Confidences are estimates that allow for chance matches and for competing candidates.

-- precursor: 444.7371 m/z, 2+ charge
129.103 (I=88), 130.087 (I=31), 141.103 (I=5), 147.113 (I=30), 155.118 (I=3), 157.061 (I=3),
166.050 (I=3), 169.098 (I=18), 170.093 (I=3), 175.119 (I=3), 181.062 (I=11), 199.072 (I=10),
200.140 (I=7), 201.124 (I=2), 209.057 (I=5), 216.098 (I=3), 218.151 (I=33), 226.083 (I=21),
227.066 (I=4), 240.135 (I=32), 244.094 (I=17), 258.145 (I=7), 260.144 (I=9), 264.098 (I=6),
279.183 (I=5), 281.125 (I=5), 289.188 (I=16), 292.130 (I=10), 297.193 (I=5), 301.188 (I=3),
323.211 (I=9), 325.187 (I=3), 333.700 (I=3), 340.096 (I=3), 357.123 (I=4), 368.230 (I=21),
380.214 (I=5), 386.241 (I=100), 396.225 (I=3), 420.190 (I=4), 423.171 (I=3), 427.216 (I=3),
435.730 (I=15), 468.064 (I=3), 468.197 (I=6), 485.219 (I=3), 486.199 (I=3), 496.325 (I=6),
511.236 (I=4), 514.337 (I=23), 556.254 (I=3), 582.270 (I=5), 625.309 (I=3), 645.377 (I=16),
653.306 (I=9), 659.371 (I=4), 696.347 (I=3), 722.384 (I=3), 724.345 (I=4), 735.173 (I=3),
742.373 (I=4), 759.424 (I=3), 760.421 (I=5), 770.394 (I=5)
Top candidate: ENMKPAAK (high)
Mods: none
Chemical formula: C37H65N11O12S
Calculated mass: 887.4535 Da
Cleavages seen: 7 of 7
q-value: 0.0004
From protein: Telomere-associated protein RIF1 (RIF1, Q5UIP0)
Protein's organism: Homo sapiens
Observed mass: 887.460 Da
Fragment matches: 129.103 [y1-H2O], 130.087 [y1-NH3], 141.103 [int(PA-CO)], 147.113 [y1], 169.098 [int(PA)], 200.140 [y2-H2O], 201.124 [y2-NH3], 216.098 [a2], 218.151 [y2], 226.083 [b2-H2O], 227.066 [b2-NH3], 240.135 [int(PAA)], 244.094 [b2], 260.144 [int(MK)], 289.188 [y3], 292.130 [b5-NH3^2], 297.193 [int(KPA)], 357.123 [b3-H2O], 368.230 [y4-H2O], 380.214 [y7^2], 386.241 [y4], 435.730 [prec-H2O^2], 485.219 [b4-H2O], 486.199 [b4-NH3], 514.337 [y5], 582.270 [b5-H2O], 645.377 [y6], 653.306 [b6-H2O], 724.345 [b7-H2O], 759.424 [y7]

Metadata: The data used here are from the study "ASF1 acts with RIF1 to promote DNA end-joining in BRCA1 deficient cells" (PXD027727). The biological material was derived from Homo sapiens. Experimental condition: strain: HEK293T; material: cells; genotype: SFB tag knock-in at endogenous RIF1 N-terminus; treatment: bait: SFB-RIF1; extract: soluble fraction, tandem affinity purification. The peptides result from digestion with trypsin. Mass spectrometer: Q Exactive HF. Fragmentation method: HCD.